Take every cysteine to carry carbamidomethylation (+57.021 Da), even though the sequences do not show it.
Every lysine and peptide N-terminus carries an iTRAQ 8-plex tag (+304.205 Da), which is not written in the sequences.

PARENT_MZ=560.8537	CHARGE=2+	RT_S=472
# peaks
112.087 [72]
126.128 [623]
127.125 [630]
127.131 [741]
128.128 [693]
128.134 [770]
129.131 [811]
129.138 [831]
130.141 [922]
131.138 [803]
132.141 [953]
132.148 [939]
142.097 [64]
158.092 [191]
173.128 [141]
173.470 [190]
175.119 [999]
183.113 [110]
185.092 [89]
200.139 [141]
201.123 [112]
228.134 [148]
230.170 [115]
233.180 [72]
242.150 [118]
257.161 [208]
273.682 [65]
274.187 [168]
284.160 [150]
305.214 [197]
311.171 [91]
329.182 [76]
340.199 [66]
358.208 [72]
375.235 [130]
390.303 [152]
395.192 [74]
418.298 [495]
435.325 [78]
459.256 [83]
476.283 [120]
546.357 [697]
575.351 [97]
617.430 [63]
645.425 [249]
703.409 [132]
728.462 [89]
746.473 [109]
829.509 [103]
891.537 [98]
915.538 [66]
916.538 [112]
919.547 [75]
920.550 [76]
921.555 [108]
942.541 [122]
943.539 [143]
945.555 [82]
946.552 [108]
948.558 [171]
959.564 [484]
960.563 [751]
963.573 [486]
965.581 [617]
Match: LQVTTVR
Assignment confidence: 99%
Alternative assignments: n/a
Calculated mass: 1119.6919 Da
Precursor error: +0.9 ppm
Intensity explained: 25%
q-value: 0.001
Protein's organism: Saccharomyces cerevisiae
Precursor neutral mass: 1119.693 Da
Residues whose order the peaks leave open: none
Peak labels:
112.087,imm. R-17
158.092,y1-17
175.119,y1
257.161,y2-17
274.187,y2
305.214,whole tag
311.171,QVT-18 internal
329.182,QVT internal
358.208,y3-17
375.235,y3
390.303,a1
418.298,b1
459.256,y4-17
476.283,y4
546.357,b2
575.351,y5
617.430,a3
645.425,b3
703.409,y6
728.462,b4-18
746.473,b4
829.509,b5-18

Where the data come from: Taxon: Saccharomyces cerevisiae. Yeast digests labelled with TMTpro following the SL-TMT protocol; analysed on Orbitrap Fusion/Fusion Lumos by real-time search SPS-MS3 or high-resolution MS2. Peptides were produced with trypsin as the protease. The peptide ions were fragmented by HCD.